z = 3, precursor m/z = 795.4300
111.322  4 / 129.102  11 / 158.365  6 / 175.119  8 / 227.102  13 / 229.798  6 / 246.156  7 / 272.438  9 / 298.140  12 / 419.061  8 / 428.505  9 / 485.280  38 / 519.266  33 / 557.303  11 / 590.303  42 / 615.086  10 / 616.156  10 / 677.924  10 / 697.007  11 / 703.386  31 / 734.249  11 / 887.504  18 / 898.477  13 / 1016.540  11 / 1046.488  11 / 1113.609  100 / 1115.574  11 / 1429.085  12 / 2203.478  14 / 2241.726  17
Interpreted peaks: b11 = 1113.609; y5 = 590.303; y4 = 519.266; y6 = 703.386; y8 = 887.504; int(PE) = 227.102; int(APE) = 298.140; y10(2+) = 557.303; y9 = 1016.540; y1 = 175.119; y2 = 246.156
Proposed peptide: LEGVNTVVVTTSAPEALLASWAR
Confidence: 0.90
Formula: C106H174N28O34
Error: -2.7 ppm
Matched intensity: 56%
Backbone bonds with an ion: 9 of 22
Source protein: Developmental pluripotency-associated protein 4 (DPPA4, Q7L190)
Observed mass: 2383.268 Da
Residues the ladder does not order: L1-T11, S12-A13, A16-L17, S20-W21

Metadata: Species sampled: Homo sapiens. Peptides were fragmented with HCD.